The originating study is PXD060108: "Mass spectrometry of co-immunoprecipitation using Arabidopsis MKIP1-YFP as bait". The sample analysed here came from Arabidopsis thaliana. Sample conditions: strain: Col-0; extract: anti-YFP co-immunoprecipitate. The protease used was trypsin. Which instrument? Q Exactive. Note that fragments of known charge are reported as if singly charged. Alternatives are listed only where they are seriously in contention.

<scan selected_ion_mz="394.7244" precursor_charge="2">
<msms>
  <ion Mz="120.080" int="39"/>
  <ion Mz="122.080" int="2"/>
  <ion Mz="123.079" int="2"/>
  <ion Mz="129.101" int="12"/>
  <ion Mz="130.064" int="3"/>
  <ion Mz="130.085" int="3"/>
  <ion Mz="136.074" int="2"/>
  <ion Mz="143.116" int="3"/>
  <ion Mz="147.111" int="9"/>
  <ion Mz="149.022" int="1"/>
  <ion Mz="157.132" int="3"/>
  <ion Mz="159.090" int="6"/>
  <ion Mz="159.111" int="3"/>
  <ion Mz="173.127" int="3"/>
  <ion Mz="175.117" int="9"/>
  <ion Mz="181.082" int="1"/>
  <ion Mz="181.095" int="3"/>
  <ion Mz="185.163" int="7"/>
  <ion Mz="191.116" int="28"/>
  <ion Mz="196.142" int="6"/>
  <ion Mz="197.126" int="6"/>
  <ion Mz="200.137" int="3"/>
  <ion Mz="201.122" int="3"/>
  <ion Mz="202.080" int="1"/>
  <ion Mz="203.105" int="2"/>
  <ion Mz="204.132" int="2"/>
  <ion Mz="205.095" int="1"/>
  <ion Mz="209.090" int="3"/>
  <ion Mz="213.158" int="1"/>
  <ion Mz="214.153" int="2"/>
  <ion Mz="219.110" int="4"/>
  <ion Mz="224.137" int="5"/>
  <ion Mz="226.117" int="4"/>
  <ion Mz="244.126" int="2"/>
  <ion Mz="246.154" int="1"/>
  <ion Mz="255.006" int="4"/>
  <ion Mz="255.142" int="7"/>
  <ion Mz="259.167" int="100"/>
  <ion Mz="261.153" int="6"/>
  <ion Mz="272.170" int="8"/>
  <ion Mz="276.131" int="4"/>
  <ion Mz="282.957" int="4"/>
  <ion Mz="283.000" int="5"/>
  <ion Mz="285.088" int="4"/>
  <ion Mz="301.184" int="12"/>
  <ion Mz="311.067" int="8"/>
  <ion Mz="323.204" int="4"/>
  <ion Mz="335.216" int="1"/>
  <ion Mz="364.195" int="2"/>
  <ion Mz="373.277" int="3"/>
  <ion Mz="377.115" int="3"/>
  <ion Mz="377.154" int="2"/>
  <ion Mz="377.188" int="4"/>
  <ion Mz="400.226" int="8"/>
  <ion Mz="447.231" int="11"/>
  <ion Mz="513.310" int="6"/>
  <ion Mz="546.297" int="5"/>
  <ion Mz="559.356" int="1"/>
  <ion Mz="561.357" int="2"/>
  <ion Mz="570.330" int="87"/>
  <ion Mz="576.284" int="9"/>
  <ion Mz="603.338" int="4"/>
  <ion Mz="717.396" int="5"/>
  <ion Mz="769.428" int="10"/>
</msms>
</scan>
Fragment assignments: immonium F at 120.08, y1+ at 175.12, a2+ at 191.12, b2+ at 219.11, y2-NH3+ at 255.14, y2+ at 272.17, b3+ at 276.13, y3+ at 400.23, y4+ at 513.31, y5+ at 570.33, y6+ at 717.40
Sequences that fit: {"AFGIQPR": 0.99}
Chemical formula: C36H57N11O9
Monoisotopic mass: 787.4341 Da
Error: +0.2 ppm
Backbone bonds with an ion: 6 of 6
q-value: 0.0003
Source protein: Proteinaceous RNase P 1, chloroplastic/mitochondrial (PRORP1, Q66GI4)
Observed mass: 787.434 Da